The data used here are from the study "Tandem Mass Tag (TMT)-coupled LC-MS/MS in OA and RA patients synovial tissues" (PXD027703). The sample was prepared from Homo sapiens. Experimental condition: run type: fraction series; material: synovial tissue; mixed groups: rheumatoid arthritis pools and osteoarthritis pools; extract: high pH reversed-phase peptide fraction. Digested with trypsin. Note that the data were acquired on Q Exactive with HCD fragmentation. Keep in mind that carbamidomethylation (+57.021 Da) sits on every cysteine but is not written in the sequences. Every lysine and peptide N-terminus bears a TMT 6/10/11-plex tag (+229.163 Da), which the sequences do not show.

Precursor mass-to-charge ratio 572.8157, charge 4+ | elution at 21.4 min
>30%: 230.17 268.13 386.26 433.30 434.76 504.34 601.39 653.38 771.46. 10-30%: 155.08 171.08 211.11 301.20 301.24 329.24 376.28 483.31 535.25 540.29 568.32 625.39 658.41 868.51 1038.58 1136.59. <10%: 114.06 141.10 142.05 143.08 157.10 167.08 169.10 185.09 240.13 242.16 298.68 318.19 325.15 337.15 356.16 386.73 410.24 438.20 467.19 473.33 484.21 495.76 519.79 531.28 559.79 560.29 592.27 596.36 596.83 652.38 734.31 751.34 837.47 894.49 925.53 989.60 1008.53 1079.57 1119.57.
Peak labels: 230.17 tag ion; 268.13 int. GPP[+15.9949]; 301.20 y4^2; 325.15 int. GPP[+15.9949]G; 376.28 y1; 433.30 y2; 434.76 y7^2; 438.20 int. P[+15.9949]GPP[+15.9949]G; 504.34 y3; 519.79 y9^2; 535.25 int. PP[+15.9949]GPP[+15.9949]G; 568.32 y10^2; 596.83 y11^2; 601.39 y4; 658.41 y5; 771.46 y6; 868.51 y7; 925.53 y8; 1038.58 y9
Peptide: TGPP[+15.9949]GPSGISGPP[+15.9949]GPP[+15.9949]GPAGK (likely)
Neutral mass: 2287.234 Da